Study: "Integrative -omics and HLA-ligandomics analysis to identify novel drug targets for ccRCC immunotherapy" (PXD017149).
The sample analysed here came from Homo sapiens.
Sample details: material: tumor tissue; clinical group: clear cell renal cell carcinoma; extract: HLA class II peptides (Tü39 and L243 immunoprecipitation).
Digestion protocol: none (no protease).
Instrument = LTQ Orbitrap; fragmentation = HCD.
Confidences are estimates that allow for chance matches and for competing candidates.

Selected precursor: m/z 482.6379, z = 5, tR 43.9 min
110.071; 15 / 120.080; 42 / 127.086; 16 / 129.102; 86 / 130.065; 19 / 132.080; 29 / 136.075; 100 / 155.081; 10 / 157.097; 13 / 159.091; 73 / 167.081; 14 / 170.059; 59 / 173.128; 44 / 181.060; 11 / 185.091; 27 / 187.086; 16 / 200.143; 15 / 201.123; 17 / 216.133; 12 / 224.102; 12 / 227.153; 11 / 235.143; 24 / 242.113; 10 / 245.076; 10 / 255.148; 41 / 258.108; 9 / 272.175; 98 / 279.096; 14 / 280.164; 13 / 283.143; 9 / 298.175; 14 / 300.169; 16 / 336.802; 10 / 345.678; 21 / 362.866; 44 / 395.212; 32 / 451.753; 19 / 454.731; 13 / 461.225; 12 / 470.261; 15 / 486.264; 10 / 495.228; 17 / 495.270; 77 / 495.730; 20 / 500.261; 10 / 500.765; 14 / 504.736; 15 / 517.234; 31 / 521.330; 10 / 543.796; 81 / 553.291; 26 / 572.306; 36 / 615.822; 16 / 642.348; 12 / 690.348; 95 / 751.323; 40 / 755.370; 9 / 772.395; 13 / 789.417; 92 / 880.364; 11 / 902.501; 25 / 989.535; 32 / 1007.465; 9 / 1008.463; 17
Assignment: WISKQEYDESGPSIVHRKCF 0.99
Chemical formula: C108H161N29O32S; Theoretical neutral mass: 2408.1583 Da; Bonds covered: 10 of 19; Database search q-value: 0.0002; Precursor neutral mass: 2408.153 Da; Residues the ladder does not order: W1-I2, S3-E6, Y7-E9, R17-F20
Annotation: 110.07 [imm H]; 120.08 [imm F]; 127.09 [GP-CO internal]; 136.08 [imm Y]; 155.08 [GP internal]; 157.10 [PS-CO internal]; 159.09 [imm W]; 167.08 [PS-H2O internal]; 173.13 [IS-CO internal]; 185.09 [PS internal]; 201.12 [IS internal]; 216.13 [SK internal]; 224.10 [SGP-H2O internal]; 242.11 [SGP internal]; 245.08 [DE internal]; 258.11 [QE internal]; 272.18 [a2+]; 279.10 [YD internal]; 280.16 [PSI-H2O internal]; 298.18 [PSI internal]; 300.17 [b2+]; 345.68 [y5++]; 362.87 [y9+++]; 395.21 [y6++]; 451.75 [y7++]; 486.26 [y8-H2O++]; 495.27 [y8++]; 517.23 [b8-NH3++]; 521.33 [VHRK internal]; 543.80 [y9++]; 553.29 [y4+]; 572.31 [y10++]; 615.82 [y11++]; 690.35 [y5+]; 755.37 [b6-NH3+]; 772.40 [b6+]; 789.42 [y6+]; 902.50 [y7+]; 989.54 [y8+]